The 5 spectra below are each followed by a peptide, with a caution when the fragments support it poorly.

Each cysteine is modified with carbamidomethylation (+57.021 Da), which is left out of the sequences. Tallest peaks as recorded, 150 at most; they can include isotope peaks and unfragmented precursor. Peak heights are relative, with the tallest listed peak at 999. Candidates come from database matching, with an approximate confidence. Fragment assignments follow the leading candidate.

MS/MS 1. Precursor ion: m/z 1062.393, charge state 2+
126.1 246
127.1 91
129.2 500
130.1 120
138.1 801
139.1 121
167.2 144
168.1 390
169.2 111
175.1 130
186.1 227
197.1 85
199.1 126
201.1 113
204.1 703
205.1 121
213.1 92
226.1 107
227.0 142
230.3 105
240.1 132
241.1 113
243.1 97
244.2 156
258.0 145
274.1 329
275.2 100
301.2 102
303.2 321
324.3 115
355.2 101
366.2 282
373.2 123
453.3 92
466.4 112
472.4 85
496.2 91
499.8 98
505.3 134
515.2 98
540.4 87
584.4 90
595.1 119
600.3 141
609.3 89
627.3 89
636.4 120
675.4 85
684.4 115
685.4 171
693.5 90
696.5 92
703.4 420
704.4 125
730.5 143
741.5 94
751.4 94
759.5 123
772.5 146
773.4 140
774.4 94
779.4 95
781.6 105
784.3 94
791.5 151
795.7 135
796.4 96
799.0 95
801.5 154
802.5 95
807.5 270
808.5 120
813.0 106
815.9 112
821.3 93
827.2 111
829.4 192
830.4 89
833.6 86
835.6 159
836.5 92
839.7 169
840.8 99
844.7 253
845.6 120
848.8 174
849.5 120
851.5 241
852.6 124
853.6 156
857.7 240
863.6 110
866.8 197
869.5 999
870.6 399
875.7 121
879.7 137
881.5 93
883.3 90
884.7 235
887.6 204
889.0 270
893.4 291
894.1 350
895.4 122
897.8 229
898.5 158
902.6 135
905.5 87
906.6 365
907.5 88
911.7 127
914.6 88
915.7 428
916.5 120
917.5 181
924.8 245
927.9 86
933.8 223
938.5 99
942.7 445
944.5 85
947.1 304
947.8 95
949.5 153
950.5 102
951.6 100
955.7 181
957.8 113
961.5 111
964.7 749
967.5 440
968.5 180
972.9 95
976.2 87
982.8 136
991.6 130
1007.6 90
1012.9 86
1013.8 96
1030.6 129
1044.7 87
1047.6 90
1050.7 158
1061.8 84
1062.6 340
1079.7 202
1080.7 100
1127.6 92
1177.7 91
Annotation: y1-H2O = 129.2; y2 = 303.2; y4 = 505.3; y6-H2O = 685.4; y6 = 703.4; y6 M+1 = 704.4; y8-H3PO4 = 869.5; y8-H3PO4 M+1 = 870.6; y8 = 967.5; y8 M+1 = 968.5; y10-H3PO4 = 1079.7
Likeliest peptide: T(ph)SS(ph)KESS(ph)PIPS(ph)PTSDRK (confidence 25%); else T(ph)S(ph)SKESS(ph)PIPS(ph)PTSDRK (confidence 20%); else TS(ph)S(ph)KESS(ph)PIPS(ph)PTSDRK (confidence 10%); else T(ph)SS(ph)KES(ph)SPIPS(ph)PTSDRK (confidence 10%)
The peaks do not settle the modification site.

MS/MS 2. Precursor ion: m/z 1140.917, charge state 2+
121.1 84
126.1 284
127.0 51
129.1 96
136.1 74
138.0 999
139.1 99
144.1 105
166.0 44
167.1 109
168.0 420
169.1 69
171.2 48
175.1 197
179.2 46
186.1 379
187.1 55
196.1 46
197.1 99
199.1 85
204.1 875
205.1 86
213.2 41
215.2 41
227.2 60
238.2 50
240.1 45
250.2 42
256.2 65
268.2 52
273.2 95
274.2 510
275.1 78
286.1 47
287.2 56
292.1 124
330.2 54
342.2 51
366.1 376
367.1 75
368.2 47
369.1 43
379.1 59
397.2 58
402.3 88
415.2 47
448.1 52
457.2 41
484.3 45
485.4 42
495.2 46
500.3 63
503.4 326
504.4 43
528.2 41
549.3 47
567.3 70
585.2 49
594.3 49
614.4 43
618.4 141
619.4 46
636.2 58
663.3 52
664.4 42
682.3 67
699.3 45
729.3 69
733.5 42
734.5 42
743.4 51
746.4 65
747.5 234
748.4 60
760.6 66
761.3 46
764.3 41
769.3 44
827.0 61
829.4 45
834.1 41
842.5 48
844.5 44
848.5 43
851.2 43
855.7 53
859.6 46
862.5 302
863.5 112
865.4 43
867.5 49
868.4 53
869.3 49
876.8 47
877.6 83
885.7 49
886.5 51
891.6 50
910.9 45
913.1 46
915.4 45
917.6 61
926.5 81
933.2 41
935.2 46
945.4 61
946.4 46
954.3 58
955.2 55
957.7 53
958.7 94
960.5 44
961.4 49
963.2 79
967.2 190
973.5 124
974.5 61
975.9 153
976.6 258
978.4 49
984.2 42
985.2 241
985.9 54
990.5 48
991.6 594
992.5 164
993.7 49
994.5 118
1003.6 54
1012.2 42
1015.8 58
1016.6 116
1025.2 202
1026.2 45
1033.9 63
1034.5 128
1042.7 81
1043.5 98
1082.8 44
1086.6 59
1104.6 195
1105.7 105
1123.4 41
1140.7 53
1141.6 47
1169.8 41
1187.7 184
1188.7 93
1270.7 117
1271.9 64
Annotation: y1 = 175.1; b2-H3PO4 = 199.1; y2 = 274.2; b3-H3PO4 = 366.1; b3-H3PO4 M+1 = 367.1; y3 = 402.3; b4-H3PO4 = 495.2; y4 = 503.4; y4 M+1 = 504.4; y5 = 618.4; y5 M+1 = 619.4; y6 = 747.5; y6 M+1 = 748.4; y7-H2O = 844.5; y7 = 862.5; y7 M+1 = 863.5; y8-H2O = 973.5; y8 = 991.6; y8 M+1 = 992.5; y9-H2O = 1086.6; y9 = 1104.6; y9 M+1 = 1105.7; y10-H3PO4 = 1187.7; y10-H3PO4 M+1 = 1188.7
Likeliest peptide: ES(ph)S(ph)ESTNTT(ph)IEDEDTKVR (confidence 30%); else ES(ph)S(ph)EST(ph)NTTIEDEDTKVR (confidence 10%); else ES(ph)S(ph)ES(ph)TNTTIEDEDTKVR (confidence 10%); else ES(ph)S(ph)ESTNT(ph)TIEDEDTKVR (confidence 10%)
The peaks do not settle the modification site.

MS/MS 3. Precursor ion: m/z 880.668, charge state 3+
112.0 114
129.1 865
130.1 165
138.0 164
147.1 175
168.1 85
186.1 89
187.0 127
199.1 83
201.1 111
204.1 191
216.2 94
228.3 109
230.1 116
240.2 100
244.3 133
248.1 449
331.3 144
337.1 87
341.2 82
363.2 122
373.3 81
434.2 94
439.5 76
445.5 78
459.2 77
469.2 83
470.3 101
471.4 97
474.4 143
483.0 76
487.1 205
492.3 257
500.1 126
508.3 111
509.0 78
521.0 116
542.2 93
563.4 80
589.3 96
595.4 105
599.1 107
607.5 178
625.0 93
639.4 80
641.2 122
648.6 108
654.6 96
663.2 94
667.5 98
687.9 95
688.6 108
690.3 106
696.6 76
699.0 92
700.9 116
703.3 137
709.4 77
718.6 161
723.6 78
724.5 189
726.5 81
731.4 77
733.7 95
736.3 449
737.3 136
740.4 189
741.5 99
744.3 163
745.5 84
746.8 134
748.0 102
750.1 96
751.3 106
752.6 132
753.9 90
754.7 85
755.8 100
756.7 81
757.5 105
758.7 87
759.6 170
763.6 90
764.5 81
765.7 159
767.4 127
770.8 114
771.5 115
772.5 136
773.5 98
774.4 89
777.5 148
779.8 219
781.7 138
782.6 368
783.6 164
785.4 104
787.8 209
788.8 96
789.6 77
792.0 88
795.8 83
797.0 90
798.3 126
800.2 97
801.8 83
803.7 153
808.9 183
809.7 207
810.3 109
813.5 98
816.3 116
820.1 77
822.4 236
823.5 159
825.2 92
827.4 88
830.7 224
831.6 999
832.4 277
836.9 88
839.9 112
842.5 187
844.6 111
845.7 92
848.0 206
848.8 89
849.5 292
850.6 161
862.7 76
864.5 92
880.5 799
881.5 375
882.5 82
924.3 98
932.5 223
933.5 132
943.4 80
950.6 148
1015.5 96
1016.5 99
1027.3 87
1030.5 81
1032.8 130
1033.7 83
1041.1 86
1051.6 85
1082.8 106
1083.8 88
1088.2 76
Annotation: y1-H2O = 129.1; y1 = 147.1; b2 = 216.2; y2 = 248.1; y3 = 363.2; y4 = 492.3; b11²⁺ = 687.9; y6 = 736.3; y6 M+1 = 737.3; b7 = 744.3; y7 = 849.5; y7 M+1 = 850.6; y9 = 1051.6
Likeliest peptide: KSDGVKES(ph)S(ph)ES(ph)TNTTIEDEDTK (confidence 15%); else KSDGVKES(ph)SES(ph)T(ph)NTTIEDEDTK (confidence 15%); else KSDGVKES(ph)S(ph)EST(ph)NTTIEDEDTK (confidence 15%); else KSDGVKESS(ph)ES(ph)T(ph)NTTIEDEDTK (confidence 10%)
The peaks do not settle the modification site.

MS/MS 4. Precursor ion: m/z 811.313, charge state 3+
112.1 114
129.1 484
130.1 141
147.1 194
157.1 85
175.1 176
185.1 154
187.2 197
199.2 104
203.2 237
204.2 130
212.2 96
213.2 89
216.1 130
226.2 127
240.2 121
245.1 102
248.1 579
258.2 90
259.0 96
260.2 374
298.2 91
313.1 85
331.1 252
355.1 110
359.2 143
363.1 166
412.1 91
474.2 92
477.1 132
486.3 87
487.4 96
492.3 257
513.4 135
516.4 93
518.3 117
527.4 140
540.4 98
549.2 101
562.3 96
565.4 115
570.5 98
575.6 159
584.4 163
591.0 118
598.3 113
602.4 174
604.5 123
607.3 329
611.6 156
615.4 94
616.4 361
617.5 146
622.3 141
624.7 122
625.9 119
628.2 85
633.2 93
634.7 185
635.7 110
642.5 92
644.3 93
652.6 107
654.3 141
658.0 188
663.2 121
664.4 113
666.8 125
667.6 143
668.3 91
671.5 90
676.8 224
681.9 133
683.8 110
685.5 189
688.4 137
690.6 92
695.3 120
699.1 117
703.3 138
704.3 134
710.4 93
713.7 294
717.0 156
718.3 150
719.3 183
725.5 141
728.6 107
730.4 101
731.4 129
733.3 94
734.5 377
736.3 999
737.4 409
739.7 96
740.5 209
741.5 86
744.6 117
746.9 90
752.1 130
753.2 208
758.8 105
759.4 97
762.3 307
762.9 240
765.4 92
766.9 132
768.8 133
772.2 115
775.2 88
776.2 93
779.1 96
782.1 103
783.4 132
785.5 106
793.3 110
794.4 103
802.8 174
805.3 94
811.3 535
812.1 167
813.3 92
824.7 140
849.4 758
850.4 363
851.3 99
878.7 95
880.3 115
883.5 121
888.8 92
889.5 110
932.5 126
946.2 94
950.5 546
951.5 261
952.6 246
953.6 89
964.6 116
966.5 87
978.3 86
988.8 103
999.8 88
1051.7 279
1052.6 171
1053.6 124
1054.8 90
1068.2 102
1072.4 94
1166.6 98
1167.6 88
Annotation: y1-H2O = 129.1; y1 = 147.1; a2 = 175.1; b2-H2O = 185.1; b2 = 203.2; y2 = 248.1; b3 = 260.2; b4 = 359.2; b5 = 487.4; y4 = 492.3; y5 = 607.3; b6 = 616.4; b6 M+1 = 617.5; b12-H3PO4²⁺ = 642.5; b7 = 703.3; y6 = 736.3; y6 M+1 = 737.4; y7 = 849.4; y7 M+1 = 850.4; y8 = 950.5; y8 M+1 = 951.5
Likeliest peptide: SDGVKESS(ph)EST(ph)NTTIEDEDTK (confidence 30%); else SDGVKESS(ph)ES(ph)TNTTIEDEDTK (confidence 25%); else SDGVKESSES(ph)T(ph)NTTIEDEDTK (confidence 10%); else SDGVKES(ph)SEST(ph)NTTIEDEDTK (confidence 10%)
The peaks do not settle the modification site.

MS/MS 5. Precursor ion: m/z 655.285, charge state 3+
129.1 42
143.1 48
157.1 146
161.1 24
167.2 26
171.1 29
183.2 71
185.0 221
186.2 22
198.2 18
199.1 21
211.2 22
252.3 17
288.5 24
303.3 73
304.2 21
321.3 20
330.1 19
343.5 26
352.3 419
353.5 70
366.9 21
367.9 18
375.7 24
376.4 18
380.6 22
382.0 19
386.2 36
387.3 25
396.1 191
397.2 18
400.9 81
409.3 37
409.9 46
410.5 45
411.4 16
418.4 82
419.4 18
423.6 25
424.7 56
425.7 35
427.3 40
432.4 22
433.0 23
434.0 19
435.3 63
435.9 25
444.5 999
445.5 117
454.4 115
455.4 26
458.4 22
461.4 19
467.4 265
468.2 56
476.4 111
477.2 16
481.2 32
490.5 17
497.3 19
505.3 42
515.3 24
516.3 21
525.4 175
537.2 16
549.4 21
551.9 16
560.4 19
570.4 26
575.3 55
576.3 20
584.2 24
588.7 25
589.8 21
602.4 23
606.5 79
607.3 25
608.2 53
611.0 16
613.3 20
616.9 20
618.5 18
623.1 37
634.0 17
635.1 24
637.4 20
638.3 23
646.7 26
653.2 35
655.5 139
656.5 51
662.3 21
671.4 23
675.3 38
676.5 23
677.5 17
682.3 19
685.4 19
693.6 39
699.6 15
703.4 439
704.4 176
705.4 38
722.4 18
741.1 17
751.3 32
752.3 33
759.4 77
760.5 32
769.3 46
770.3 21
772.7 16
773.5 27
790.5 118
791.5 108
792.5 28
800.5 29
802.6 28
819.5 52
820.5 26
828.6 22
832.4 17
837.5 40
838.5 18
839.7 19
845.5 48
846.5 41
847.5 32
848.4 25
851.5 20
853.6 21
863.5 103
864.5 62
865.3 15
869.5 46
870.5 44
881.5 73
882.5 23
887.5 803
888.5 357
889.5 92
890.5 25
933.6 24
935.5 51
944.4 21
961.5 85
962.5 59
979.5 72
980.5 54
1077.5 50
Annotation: y2 = 303.3; y6²⁺ = 352.3; y7²⁺ = 396.1; y3 = 418.4; y3 M+1 = 419.4; y8²⁺ = 444.5; b6-H3PO4 = 602.4; y5 = 606.5; y5 M+1 = 607.3; y6 = 703.4; y6 M+1 = 704.4; y7 = 790.5; y8 = 887.5; b9-H3PO4 = 979.5; b9-H3PO4 M+1 = 980.5; b9 = 1077.5
Likeliest peptide: TSSKES(ph)S(ph)PIPSPTSDRK (confidence 60%); else TS(ph)SKESS(ph)PIPSPTSDRK (confidence 15%); else T(ph)SSKESS(ph)PIPSPTSDRK (confidence 10%); else TSS(ph)KESS(ph)PIPSPTSDRK (confidence 10%)
The peaks do not settle the modification site.

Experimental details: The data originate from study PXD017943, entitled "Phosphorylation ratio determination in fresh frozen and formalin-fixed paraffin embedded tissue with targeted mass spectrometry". The sample comes from Homo sapiens. The mass spectrometer used for acquisition was Orbitrap Fusion Lumos. Expect fragment mass errors of up to 0.5 m/z.